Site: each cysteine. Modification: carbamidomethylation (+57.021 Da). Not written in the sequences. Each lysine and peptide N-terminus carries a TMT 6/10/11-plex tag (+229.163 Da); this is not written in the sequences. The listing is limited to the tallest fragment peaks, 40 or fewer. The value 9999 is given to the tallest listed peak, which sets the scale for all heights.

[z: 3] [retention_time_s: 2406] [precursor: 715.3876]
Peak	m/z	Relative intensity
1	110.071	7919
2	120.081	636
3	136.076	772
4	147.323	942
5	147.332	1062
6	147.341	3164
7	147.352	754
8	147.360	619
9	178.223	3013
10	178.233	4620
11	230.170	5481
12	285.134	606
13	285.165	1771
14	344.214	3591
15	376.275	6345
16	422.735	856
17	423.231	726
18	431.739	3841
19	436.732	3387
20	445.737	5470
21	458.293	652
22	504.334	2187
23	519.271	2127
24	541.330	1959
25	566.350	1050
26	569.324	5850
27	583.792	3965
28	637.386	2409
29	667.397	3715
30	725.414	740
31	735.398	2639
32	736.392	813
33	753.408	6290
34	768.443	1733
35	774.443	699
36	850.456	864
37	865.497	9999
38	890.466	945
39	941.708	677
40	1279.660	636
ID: NPQPSHFELPTYQK
ID confidence: confident
Molecular formula: C93[13C]8H152N22[15N]2O27
Monoisotopic mass: 2143.1468 Da
Bond coverage: 11 of 13
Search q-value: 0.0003
Measured neutral mass: 2143.141 Da
Assigned peaks:
m/z 110.071: imm H
m/z 120.081: imm F
m/z 136.076: imm Y
m/z 230.170: intact tag
m/z 285.134: int(HF)
m/z 344.214: b1+
m/z 376.275: y1+
m/z 436.732: b6-H2O++
m/z 445.737: b6++
m/z 504.334: y2+
m/z 519.271: b7++
m/z 541.330: a3+
m/z 569.324: b3+
m/z 583.792: b8++
m/z 667.397: y3+
m/z 725.414: a5+
m/z 735.398: b5-H2O+
m/z 753.408: b5+
m/z 768.443: y4+
m/z 865.497: y5+
m/z 890.466: b6+
m/z 1279.660: b9+

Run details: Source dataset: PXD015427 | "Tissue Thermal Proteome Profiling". Sample from Rattus norvegicus. Thermal proteome profiling is applied to tissues from animals dosed with the histone deacetylase inhibitor panobinostat, and to whole blood, to map proteome-wide thermal stability and organ-specific target and off-target engagement. Samples heated across a temperature range are multiplexed with TMT10 labels, so each run holds several temperature points. The peptides result from digestion with trypsin. Instrument: Q Exactive; fragmentation: HCD.